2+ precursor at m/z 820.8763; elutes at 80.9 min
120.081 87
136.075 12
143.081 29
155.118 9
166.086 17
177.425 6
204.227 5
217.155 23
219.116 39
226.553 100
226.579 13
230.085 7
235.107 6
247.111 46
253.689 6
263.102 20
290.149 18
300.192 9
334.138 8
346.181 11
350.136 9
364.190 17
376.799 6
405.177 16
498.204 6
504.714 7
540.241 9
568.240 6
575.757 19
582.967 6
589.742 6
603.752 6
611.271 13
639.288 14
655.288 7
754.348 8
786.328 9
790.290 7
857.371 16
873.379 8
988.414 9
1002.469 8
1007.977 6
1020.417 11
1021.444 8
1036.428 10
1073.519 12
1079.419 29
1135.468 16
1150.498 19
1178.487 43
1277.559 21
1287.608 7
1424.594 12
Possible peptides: {"AAFDYAMDHGVVM(ox)VV": "high, 99%"}
Modified residues: oxidation on M13
Calculated monoisotopic mass: 1639.7375 Da
Explained intensity: 59%
Cleavages seen: 9 of 14
From protein: Peptidase S8 (CBS1_04240, A0ABX5QRB4)
Protein positions: 302-316
Observed mass: 1639.738 Da
Order not shown by the fragments: M7-G10
Matched peaks: 120.08 (imm(F)); 136.08 (imm(Y)); 143.08 (b2); 217.16 (y2); 219.12 (int(VM(ox)-CO)); 235.11 (int(YA)); 247.11 (int(VM(ox))); 263.10 (int(FD)); 290.15 (b3); 300.19 (y3-CH4SO); 334.14 (int(AFD)); 346.18 (y3-H2O); 350.14 (int(DYA)); 364.19 (y3); 405.18 (b4); 540.24 (a5); 568.24 (b5); 589.74 (b11^2+); 1002.47 (y9); 1073.52 (y10); 1079.42 (b10); 1150.50 (a11); 1178.49 (b11); 1277.56 (b12); 1287.61 (y12-CH4SO); 1424.59 (b13)

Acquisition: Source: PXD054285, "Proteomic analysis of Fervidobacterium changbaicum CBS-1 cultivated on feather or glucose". The biological material was derived from Fervidobacterium changbaicum. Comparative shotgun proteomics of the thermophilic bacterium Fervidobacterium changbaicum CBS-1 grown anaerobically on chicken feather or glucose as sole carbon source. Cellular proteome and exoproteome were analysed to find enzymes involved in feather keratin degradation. Conditions of this sample: strain: CBS-1; genome: CP026721. Enzymatic digestion was performed using trypsin. These spectra were measured on Orbitrap Exploris 480.